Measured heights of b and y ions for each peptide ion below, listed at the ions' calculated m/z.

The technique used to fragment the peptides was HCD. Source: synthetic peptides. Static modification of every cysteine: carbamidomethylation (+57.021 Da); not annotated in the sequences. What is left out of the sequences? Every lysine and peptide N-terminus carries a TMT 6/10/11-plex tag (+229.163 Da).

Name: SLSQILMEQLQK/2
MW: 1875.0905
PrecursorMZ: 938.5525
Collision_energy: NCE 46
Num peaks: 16
317.202 86 b1
376.276 34 y1
430.286 42 b2
504.334 20 y2
517.318 57 b3
616.368 2 y8^2
645.377 100 b4
745.477 5 y4
758.461 45 b5
871.545 24 b6
874.520 3 y5
1002.586 6 b7
1005.560 3 y6
1118.644 2 y7
1131.628 4 b8
1259.687 1 b9

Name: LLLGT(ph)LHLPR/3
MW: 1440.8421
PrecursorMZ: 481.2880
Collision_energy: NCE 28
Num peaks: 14
175.119 9 y1
261.661 95 y4^2
272.172 47 y2
318.203 36 y5^2
343.254 9 b1
385.256 87 y3
437.221 3 y7^2
456.338 38 b2
522.315 100 y4
529.304 10 b7^2
569.422 17 b3
585.846 2 b8^2
626.444 17 b4
635.399 4 y5

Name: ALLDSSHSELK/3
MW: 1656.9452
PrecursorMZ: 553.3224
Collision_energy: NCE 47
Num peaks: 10
301.207 50 b1
376.276 100 y1
414.291 52 b2
489.360 30 y2
527.375 22 b3
618.402 22 y3
642.402 73 b4
705.434 29 y4
729.434 24 b5
816.466 13 b6

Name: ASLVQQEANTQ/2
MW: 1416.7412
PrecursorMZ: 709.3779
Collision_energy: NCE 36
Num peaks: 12
147.076 47 y1
248.124 36 y2
301.207 17 b1
362.167 4 y3
388.239 25 b2
501.323 88 b3
600.392 100 b4
728.450 63 b5
856.509 28 b6
985.552 33 b7
1056.589 15 b8
1170.632 8 b9

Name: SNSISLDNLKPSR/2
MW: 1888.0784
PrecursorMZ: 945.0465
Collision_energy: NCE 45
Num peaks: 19
175.119 60 y1
317.202 66 b1
359.204 59 y3
431.245 58 b2
472.298 8 y6^2
518.277 100 b3
631.361 39 b4
716.462 20 y4
718.393 30 b5
829.546 9 y5
831.477 10 b6
943.589 95 y6
946.504 45 b7
1058.616 13 y7
1060.547 25 b8
1171.700 9 y8
1173.631 7 b9
1258.732 13 y9
1371.816 6 y10

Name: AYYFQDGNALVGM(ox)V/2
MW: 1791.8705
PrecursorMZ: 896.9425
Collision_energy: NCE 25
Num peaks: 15
265.122 37 y2
322.143 100 y3
421.212 47 y4
464.271 9 b2
534.296 22 y5
627.334 16 b3
774.402 16 b4
902.461 16 b5
1017.488 16 b6
1074.509 6 b7
1188.552 22 b8
1259.589 62 b9
1372.673 62 b10
1471.742 72 b11
1528.763 12 b12

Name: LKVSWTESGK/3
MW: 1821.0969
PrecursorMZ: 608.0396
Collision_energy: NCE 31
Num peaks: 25
260.668 2 y3^2
343.254 14 b1
350.760 28 b2^2
376.276 11 y1
400.294 47 b3^2
433.297 41 y2
443.810 90 b4^2
520.329 84 y3
536.850 75 b5^2
587.373 96 b6^2
649.372 67 y4
651.895 100 b7^2
695.411 38 b8^2
700.512 4 b2
723.922 10 b9^2
740.432 36 y9^2
750.419 78 y5
799.581 8 b3
886.613 8 b4
936.499 32 y6
1023.531 34 y7
1072.692 6 b5
1122.599 12 y8
1173.740 3 b6
1302.782 3 b7

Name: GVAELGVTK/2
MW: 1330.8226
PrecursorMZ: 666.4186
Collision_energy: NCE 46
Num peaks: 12
287.192 100 b1
376.276 36 y1
386.260 70 b2
457.297 54 b3
477.323 30 y2
576.392 6 y3
586.340 83 b4
633.413 16 y4
699.424 16 b5
746.497 6 y5
756.445 28 b6
855.514 2 b7

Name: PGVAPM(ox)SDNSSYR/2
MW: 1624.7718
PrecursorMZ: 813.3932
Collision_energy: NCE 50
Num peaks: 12
175.119 65 y1
327.223 5 b1
338.182 21 y2
384.244 100 b2
425.214 17 y3
483.313 84 b3
512.246 10 y4
554.350 55 b4
626.289 65 y5
651.403 3 b5
741.316 18 y6
828.348 9 y7

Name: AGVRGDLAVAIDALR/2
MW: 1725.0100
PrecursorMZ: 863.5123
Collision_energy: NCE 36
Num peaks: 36
175.119 58 y1
288.203 4 y2
301.207 7 b1
358.229 7 b2
359.240 100 y3
449.769 2 b7^2
457.297 5 b3
471.293 1 y9^2
474.267 4 y4
485.288 6 b8^2
534.822 13 b9^2
570.340 23 b10^2
587.351 2 y5
613.398 6 b4
626.882 8 b11^2
635.367 2 y12^2
658.388 4 y6
670.420 2 b5
684.396 54 b12^2
684.902 23 y13^2
719.914 15 b13^2
757.457 2 y7
776.456 5 b14^2
785.447 25 b6
828.494 3 y8
898.531 2 b7
941.578 19 y9
969.568 3 b8
1056.605 1 y10
1068.636 3 b9
1113.626 6 y11
1139.673 5 b10
1252.757 3 b11
1367.784 16 b12
1368.796 7 y13
1438.822 1 b13

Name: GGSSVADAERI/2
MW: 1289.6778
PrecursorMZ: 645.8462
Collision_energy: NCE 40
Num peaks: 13
287.192 12 b1
288.203 24 y2
344.213 6 b2
431.245 7 b3
488.283 81 y4
518.277 29 b4
580.299 27 b10^2
617.346 39 b5
688.383 20 b6
773.415 6 y7
803.410 100 b7
874.447 16 b8
1003.489 17 b9

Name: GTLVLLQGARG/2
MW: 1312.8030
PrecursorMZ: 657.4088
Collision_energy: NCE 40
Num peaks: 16
232.140 8 y2
287.192 23 b1
303.178 4 y3
360.199 14 y4
388.239 33 b2
488.258 10 y5
501.323 65 b3
600.392 100 b4
619.893 14 b10^2
713.476 88 b5
813.494 20 y8
826.560 29 b6
926.578 18 y9
954.619 8 b7
1011.640 5 b8
1027.626 11 y10

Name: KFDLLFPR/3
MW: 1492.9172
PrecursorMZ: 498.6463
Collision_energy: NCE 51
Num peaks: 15
175.119 22 y1
272.172 17 y2
294.218 4 b1^2
367.752 4 b2^2
419.240 5 y3
425.265 100 b3^2
481.807 4 b4^2
532.324 3 y4
538.349 1 b5^2
587.428 2 b1
645.408 15 y5
760.435 3 y6
849.523 7 b3
907.504 2 y7
962.608 1 b4